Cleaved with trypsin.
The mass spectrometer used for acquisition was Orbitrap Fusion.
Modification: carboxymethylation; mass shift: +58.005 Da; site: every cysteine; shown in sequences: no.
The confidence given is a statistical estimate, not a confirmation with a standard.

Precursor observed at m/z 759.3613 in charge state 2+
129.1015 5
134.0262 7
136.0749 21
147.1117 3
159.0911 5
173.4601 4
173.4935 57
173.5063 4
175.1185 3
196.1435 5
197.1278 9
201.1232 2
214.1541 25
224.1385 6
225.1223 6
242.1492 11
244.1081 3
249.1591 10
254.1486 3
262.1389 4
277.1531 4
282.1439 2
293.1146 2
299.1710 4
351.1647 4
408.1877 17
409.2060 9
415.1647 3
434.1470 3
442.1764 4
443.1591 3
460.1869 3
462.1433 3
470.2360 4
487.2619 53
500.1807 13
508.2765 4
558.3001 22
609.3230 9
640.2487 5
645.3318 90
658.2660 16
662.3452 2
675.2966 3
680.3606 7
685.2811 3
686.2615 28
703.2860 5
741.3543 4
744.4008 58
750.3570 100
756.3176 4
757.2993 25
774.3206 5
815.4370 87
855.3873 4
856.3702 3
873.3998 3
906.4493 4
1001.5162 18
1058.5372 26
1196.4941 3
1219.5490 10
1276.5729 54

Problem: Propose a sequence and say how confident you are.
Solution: QLGCGWAVSAPGSAR
Match probability: 99%

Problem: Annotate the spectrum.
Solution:
prec-H2O²⁺	750.3570
y7	645.3318
y9	815.4370
y8	744.4008
y13	1276.5729
y5	487.2619
b6-NH3	686.2615
y11	1058.5372
a2	214.1541
b7-NH3	757.2993
y6	558.3001
y10	1001.5162
b5-NH3	500.1807
b2	242.1492
y12	1219.5490
b2-NH3	225.1223
b2-H2O	224.1385
Imm-W	159.0911
b7	774.3206
b6	703.2860
y5-NH3	470.2360
b3	299.1710
b7-H2O	756.3176
b8-H2O	855.3873
b4-H2O	442.1764
y1	175.1185
b4	460.1869
b4-NH3	443.1591
b8	873.3998
b8-NH3	856.3702
b6-H2O	685.2811
int. GCGW	462.1433
int. GW	244.1081
b3-NH3	282.1439